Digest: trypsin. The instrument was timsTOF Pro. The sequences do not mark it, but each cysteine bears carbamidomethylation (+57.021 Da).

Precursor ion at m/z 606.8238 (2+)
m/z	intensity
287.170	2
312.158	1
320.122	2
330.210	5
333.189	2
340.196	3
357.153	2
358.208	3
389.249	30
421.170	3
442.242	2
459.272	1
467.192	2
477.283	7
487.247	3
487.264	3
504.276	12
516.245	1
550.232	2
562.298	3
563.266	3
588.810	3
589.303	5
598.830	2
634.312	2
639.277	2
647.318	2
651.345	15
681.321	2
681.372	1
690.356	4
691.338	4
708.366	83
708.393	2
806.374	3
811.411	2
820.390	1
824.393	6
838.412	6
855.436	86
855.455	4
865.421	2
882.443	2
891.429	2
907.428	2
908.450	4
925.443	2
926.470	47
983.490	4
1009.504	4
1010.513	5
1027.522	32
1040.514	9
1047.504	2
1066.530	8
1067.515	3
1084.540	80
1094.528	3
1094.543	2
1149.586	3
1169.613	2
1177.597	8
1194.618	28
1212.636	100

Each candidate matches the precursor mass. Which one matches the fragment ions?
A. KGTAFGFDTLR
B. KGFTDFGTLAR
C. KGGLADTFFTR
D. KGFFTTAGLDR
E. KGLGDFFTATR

A, sequence KGTAFGFDTLR. The b and y ions that match come to 13 for A, 3 for B, 2 for C, 3 for D and 2 for E.

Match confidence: very strong, 99%
Peaks accounted for:
* 389.25 = y3
* 504.28 = y4
* 651.35 = y5
* 708.37 = y6
* 855.44 = y7
* 926.47 = y8
* 1027.52 = y9
* 1084.54 = y10
* 287.17 = b3
* 358.21 = b4
* 562.30 = b6
* 824.39 = b8
* 925.44 = b9
* 487.25 = y4-NH3
* 634.31 = y5-NH3
* 690.36 = y6-H2O
* 691.34 = y6-NH3
* 838.41 = y7-NH3
* 1009.50 = y9-H2O
* 1066.53 = y10-H2O
* 1067.52 = y10-NH3
* 340.20 = b4-H2O
* 487.26 = b5-H2O
* 907.43 = b9-H2O
* 1212.64 = parent
* 320.12 = int(GFD)
* 421.17 = int(GFDT)
* 467.19 = int(FGFD)
* 1010.51 = y9-H2O 13C